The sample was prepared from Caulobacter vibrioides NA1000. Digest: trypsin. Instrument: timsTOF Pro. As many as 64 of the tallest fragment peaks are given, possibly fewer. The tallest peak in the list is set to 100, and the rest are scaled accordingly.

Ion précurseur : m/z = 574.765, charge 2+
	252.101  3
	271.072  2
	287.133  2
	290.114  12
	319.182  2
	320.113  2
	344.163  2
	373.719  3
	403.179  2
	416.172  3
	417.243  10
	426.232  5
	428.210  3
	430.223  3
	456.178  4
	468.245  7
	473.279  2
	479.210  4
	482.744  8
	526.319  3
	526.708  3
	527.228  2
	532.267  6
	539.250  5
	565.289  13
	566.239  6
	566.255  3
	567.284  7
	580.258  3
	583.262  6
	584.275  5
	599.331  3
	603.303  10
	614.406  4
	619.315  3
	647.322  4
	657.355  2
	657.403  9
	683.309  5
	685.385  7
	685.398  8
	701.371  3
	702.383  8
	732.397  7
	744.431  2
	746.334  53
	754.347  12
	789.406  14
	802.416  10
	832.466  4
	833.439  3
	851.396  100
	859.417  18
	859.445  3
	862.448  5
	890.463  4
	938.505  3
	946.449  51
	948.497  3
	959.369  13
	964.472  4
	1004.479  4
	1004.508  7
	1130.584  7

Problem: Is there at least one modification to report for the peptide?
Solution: No.

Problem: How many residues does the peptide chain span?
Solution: Length: 10 residues.

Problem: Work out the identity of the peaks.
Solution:
| m/z | ion |
|---|---|
| 290.11 | b3 |
| 468.25 | y4 |
| 479.21 | internal SIYD |
| 539.25 | y9++ |
| 566.24 | y5-NH3 |
| 566.26 | b5 |
| 583.26 | y5 |
| 746.33 | y6 |
| 859.42 | y7 |
| 946.45 | y8 |

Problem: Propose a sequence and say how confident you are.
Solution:
#1 AMSIYDYSAK (0.99)

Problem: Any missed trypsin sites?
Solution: None present.

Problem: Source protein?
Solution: Glutathione peroxidase (CCNA_01804, A0A0H3C8V1), residues 2 to 11.

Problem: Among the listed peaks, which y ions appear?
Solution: y4, y5, y6, y7, y8 and y9.

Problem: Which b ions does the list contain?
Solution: b3 and b5.